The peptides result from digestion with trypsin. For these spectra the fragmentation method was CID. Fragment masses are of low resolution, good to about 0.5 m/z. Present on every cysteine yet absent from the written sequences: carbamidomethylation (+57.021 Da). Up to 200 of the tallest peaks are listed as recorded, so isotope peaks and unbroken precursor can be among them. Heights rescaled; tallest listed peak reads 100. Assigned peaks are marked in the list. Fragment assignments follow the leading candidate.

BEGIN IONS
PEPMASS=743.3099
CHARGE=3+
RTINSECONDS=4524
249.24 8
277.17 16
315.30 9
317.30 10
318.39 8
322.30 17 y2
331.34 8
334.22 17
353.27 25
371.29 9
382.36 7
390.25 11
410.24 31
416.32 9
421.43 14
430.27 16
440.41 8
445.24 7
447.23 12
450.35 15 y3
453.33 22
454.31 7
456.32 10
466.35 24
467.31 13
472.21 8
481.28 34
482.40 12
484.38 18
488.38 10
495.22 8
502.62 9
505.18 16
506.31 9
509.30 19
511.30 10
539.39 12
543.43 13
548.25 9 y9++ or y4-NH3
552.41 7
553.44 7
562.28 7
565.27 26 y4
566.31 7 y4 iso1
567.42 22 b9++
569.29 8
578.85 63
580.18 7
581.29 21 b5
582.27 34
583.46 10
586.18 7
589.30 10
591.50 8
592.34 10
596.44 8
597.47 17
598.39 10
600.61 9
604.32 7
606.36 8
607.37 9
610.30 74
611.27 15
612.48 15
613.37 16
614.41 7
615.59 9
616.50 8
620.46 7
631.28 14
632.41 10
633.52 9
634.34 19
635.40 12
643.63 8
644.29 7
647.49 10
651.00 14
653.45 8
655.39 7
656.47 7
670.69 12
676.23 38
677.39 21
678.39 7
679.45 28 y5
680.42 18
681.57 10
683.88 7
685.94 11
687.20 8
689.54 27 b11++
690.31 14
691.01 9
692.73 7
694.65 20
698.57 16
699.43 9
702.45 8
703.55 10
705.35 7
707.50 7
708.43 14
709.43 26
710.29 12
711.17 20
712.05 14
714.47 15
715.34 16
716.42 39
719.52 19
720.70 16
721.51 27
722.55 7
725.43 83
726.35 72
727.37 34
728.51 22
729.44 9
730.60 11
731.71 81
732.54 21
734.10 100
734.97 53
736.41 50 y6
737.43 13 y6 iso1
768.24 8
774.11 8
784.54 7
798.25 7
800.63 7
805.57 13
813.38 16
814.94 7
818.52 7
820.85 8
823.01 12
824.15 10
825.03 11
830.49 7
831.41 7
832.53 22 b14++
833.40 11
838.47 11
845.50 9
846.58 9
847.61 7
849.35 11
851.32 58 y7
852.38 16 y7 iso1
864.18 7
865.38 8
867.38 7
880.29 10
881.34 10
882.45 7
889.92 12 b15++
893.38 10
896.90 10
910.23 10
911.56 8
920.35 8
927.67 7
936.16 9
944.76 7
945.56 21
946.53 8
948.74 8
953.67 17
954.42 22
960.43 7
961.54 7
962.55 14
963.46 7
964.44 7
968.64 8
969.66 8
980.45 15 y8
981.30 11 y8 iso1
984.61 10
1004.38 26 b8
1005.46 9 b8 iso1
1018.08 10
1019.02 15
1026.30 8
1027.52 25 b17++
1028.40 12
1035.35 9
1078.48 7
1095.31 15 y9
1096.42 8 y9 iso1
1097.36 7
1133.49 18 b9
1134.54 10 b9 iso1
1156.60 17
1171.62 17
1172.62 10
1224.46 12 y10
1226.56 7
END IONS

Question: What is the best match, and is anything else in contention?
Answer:
1) HSEINYPYEDEDGNDQFR: secure, 99%

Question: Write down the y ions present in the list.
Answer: y2, y3, y4, y5, y6, y7, y8, y9 and y10.

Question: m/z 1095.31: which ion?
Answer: m/z: 1095.31 | Ion: y9 | Description: the last 9 residues (DEDGNDQFR), charge 1+

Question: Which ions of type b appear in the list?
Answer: b5, b8, b9, b11, b14, b15 and b17.

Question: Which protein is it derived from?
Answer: EGF-like domain-containing protein (A0A8W8P0A1), residues 2563 to 2580; it is shared, with other genes numbering 1.